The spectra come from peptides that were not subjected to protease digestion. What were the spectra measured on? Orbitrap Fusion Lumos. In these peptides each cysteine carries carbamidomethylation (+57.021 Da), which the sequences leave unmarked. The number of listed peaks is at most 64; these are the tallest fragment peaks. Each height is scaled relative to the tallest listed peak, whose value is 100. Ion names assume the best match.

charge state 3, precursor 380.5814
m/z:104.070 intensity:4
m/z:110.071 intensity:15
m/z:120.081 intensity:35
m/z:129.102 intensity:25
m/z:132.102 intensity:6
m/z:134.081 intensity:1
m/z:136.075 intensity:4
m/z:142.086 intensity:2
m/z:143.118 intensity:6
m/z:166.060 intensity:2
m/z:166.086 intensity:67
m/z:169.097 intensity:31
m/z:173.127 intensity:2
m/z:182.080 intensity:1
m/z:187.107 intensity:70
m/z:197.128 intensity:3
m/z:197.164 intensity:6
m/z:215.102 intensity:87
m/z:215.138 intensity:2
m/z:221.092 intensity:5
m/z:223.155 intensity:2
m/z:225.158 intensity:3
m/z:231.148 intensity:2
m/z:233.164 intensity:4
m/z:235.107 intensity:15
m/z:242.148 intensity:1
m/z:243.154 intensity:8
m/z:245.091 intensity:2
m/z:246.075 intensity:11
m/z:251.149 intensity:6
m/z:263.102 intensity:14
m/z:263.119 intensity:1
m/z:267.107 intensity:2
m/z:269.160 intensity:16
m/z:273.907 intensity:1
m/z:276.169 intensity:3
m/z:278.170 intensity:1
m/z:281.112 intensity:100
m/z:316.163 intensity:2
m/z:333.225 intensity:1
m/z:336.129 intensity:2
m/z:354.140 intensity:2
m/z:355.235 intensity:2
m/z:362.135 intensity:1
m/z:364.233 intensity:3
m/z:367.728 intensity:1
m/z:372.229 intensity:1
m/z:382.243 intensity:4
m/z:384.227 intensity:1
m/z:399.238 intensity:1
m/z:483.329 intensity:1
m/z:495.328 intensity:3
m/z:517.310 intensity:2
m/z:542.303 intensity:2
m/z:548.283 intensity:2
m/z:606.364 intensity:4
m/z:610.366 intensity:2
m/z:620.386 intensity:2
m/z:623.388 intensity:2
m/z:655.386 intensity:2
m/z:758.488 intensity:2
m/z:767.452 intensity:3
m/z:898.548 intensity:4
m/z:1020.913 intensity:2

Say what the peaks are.
ion	m/z
immonium H	110.071
immonium F	120.081
y1	132.102
b2-NH3	225.158
y2-H2O	251.149
y2	269.160
y3-H2O	364.233
y6-NH3^2	367.728
b3-NH3	372.229
y3	382.243
y4	495.328
y5-NH3	606.364
y5	623.388
b6	758.488
y7	898.548

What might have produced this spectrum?
KIFKQLIHL
Estimated probability: 99%
Next best: none

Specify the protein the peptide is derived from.
Zinc finger protein 69 homolog B (ZFP69B, Q9UJL9, Homo sapiens), residues 286 to 294.